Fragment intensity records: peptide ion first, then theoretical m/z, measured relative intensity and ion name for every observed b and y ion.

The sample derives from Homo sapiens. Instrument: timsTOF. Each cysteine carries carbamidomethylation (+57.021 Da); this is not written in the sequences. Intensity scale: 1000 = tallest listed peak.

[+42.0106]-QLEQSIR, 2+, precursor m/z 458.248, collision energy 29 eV
632.336|1000[y_5] 541.262|135[b_4] 413.203|119[b_3] 288.203|109[y_2]
284.160|88[b_2] 745.420|56[y_6]

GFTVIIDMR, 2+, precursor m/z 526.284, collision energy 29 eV
647.354|1000[y_5] 534.270|852[y_4] 405.213|765[b_4] 631.381|722[b_6]
306.145|635[b_3] 518.297|565[b_5] 877.449|565[b_8] 421.186|365[y_3]

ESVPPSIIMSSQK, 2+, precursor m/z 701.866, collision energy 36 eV
990.529|1000[y_9] 893.476|927[y_8] 1087.582|874[y_10] 449.235|523[y_4]
510.256|450[b_5] 693.360|424[y_6] 710.372|397[b_7] 806.444|358[y_7]
823.456|358[b_8] 580.276|311[y_5] 362.203|285[y_3]

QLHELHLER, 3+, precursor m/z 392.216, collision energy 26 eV
417.246|1000[y_3] 667.389|509[y_5] 398.719|368[y_6^2+] 554.305|368[y_4]
304.162|351[y_2] 277.656|322[y_4^2+] 796.431|270[y_6] 379.209|195[b_3]
467.249|175[y_7^2+] 933.490|152[y_7] 334.198|141[y_5^2+] 508.251|101[b_4]
758.394|101[b_6]

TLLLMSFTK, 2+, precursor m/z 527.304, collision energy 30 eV
395.229|1000[y_3] 839.470|990[y_7] 613.301|875[y_5] 482.261|667[y_4]
441.307|646[b_4] 726.385|568[y_6] 248.160|484[y_2] 215.139|401[b_2]
328.223|292[b_3] 907.496|172[b_8] 952.554|135[y_8]

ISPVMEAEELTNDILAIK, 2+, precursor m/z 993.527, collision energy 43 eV
986.450|1000[b_9] 397.245|425[b_4] 1000.604|394[y_9] 657.328|354[b_6]
1129.646|268[y_10] 887.520|236[y_8]